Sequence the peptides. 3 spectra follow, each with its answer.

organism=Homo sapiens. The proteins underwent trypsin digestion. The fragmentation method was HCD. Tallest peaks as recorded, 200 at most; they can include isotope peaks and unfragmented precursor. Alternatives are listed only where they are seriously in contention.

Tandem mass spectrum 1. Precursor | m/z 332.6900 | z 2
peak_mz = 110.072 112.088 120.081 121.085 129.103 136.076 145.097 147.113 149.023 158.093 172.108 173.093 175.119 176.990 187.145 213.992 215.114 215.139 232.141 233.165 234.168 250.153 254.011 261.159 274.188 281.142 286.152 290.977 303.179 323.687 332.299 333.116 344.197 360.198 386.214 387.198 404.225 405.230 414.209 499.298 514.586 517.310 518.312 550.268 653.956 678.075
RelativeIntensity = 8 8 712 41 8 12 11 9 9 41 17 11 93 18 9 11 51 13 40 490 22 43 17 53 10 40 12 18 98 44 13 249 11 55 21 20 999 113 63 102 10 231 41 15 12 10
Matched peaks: 112.09 is immonium R-NH3, 120.08 is immonium F, 121.09 is immonium F iso1, 145.10 is int TA-CO, 158.09 is y1-NH3, 173.09 is int TA, 175.12 is y1, 187.15 is int LT-CO, 215.11 is y2-NH3, 215.14 is int LT, 232.14 is y2, 233.17 is a2, 234.17 is a2 iso1, 250.15 is y5-H2O++, 261.16 is b2, 286.15 is y3-NH3, 303.18 is y3, 323.69 is precursor-H2O++, 344.20 is b3-H2O, 386.21 is y4-H2O, 387.20 is y4-NH3, 404.23 is y4, 405.23 is y4 iso1, 499.30 is y5-H2O, 517.31 is y5, 518.31 is y5 iso1
Peptide call: FLTAGR (prob. 90%)

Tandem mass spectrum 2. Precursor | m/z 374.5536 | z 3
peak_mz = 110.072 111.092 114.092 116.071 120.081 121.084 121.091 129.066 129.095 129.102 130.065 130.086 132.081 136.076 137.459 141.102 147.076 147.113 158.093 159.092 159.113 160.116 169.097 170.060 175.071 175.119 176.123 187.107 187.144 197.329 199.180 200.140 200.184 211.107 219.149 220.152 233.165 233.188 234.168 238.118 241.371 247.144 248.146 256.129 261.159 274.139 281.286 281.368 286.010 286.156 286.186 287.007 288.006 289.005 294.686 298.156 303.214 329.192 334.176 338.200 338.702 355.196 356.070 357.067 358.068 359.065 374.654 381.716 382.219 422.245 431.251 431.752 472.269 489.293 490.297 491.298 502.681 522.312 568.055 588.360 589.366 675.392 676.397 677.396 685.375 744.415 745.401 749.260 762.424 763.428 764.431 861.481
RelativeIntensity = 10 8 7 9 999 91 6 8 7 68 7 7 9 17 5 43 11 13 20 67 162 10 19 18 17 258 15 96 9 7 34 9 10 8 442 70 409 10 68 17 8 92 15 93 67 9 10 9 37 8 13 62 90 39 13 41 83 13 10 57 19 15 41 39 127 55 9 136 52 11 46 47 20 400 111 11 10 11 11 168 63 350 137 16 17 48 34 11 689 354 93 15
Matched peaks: 120.08 is immonium F, 121.08 is immonium F iso1, 147.08 is int SS-CO, 158.09 is y1-NH3, 159.09 is immonium W, 159.11 is int VS-CO, 160.12 is int VS-CO iso1, 169.10 is int VS-H2O, 175.07 is int SS, 175.12 is y1, 176.12 is y1 iso1, 187.11 is int VS, 219.15 is int FV-CO, 220.15 is int FV-CO iso1, 233.17 is a2, 234.17 is a2 iso1, 247.14 is int FV, 248.15 is int FV iso1, 256.13 is int VSS-H2O, 261.16 is b2, 274.14 is int VSS, 286.16 is int VW, 286.19 is y2-NH3, 294.69 is y4++, 303.21 is y2, 329.19 is y5-H2O++, 334.18 is int FVS, 338.20 is y5++, 338.70 is y5++ iso1, 381.72 is y6++, 382.22 is y6++ iso1, 422.25 is y7-H2O++, 431.25 is y7++, 431.75 is y7++ iso1, 472.27 is y3-NH3, 489.29 is y3, 490.30 is y3 iso1, 491.30 is y3 iso2, 588.36 is y4, 589.37 is y4 iso1, 675.39 is y5, 676.40 is y5 iso1, 677.40 is y5 iso2, 744.42 is y6-H2O, 745.40 is y6-NH3, 762.42 is y6, 763.43 is y6 iso1, 764.43 is y6 iso2
Peptide call: LFVSSVWKR (prob. 99%)

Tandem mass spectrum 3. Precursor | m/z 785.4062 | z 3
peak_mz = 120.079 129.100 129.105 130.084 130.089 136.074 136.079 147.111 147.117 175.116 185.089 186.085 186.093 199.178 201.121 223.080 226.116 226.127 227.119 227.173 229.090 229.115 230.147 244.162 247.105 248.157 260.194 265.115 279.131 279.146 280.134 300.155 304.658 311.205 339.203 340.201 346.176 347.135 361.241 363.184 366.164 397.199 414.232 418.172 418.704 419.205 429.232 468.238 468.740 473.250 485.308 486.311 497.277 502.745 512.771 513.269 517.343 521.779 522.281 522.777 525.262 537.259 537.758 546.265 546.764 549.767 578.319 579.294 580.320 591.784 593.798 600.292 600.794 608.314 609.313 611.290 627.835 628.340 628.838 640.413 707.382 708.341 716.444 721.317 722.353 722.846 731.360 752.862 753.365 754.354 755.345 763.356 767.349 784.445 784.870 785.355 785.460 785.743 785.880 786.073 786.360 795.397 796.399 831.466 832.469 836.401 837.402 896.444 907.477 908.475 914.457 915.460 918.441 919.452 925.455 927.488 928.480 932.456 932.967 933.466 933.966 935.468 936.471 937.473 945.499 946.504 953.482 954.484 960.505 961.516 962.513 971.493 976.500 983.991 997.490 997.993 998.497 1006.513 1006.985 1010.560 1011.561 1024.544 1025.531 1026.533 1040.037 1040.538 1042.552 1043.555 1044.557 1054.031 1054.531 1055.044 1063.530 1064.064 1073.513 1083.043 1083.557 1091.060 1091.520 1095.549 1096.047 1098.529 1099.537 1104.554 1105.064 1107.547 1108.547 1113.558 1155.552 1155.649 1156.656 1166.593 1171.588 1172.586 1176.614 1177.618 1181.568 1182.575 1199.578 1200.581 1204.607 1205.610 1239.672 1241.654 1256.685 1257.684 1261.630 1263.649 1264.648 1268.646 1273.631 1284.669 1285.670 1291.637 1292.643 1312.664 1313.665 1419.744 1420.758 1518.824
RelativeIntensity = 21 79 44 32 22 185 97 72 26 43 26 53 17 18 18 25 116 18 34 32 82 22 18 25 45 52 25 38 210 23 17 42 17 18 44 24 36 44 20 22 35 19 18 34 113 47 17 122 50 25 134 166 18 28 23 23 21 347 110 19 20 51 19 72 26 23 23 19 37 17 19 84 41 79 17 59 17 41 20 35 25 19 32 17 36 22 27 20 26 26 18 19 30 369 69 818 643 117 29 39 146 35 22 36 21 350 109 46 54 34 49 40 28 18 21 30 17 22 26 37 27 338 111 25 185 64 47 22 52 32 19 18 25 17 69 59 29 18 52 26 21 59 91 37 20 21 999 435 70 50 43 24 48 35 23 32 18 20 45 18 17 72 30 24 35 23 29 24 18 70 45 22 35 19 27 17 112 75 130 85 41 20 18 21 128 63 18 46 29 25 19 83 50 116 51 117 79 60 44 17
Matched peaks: 130.08 is y1-NH3, 136.07 is immonium Y, 147.11 is y1, 229.09 is b2, 230.15 is y2-H2O, 248.16 is y2, 265.12 is int YT, 361.24 is y3, 418.70 is b7++, 419.21 is b7++ iso1, 468.24 is b8++, 468.74 is b8++ iso1, 473.25 is y8++, 512.77 is y9-H2O++, 513.27 is y9-H2O++ iso1, 521.78 is y9++, 522.28 is y9++ iso1, 549.77 is b9++, 578.32 is y10++, 591.78 is b10-NH3++, 600.29 is b10++, 600.79 is b10++ iso1, 608.31 is int PREPQ, 609.31 is int PREPQ iso1, 611.29 is b5, 707.38 is int PREPQV, 708.34 is b6, 836.40 is b7, 837.40 is b7 iso1, 907.48 is a8, 908.48 is a8 iso1, 918.44 is b8-NH3, 919.45 is b8-NH3 iso1, 927.49 is y8-H2O, 928.48 is y8-NH3, 935.47 is b8, 936.47 is b8 iso1, 937.47 is b8 iso2, 945.50 is y8, 946.50 is y8 iso1, 997.49 is b17++, 997.99 is b17++ iso1, 998.50 is b17++ iso2, 1024.54 is y9-H2O, 1025.53 is y9-NH3, 1026.53 is y9-NH3 iso1, 1042.55 is y9, 1043.56 is y9 iso1, 1044.56 is y9 iso2, 1054.03 is b18++, 1054.53 is b18++ iso1, 1095.55 is b19-H2O++, 1096.05 is b19-H2O++ iso1, 1098.53 is b9, 1099.54 is b9 iso1, 1104.55 is b19++, 1105.06 is b19++ iso1, 1171.59 is a10, 1172.59 is a10 iso1, 1181.57 is b10-H2O, 1182.58 is b10-H2O iso1, 1199.58 is b10, 1200.58 is b10 iso1, 1256.69 is y11, 1257.68 is y11 iso1, 1284.67 is a11, 1285.67 is a11 iso1, 1312.66 is b11, 1313.67 is b11 iso1, 1419.74 is y12, 1420.76 is y12 iso1, 1518.82 is y13
Peptide call: (carb)-GQPREPQVYTLPPSRDELTK (prob. 99%)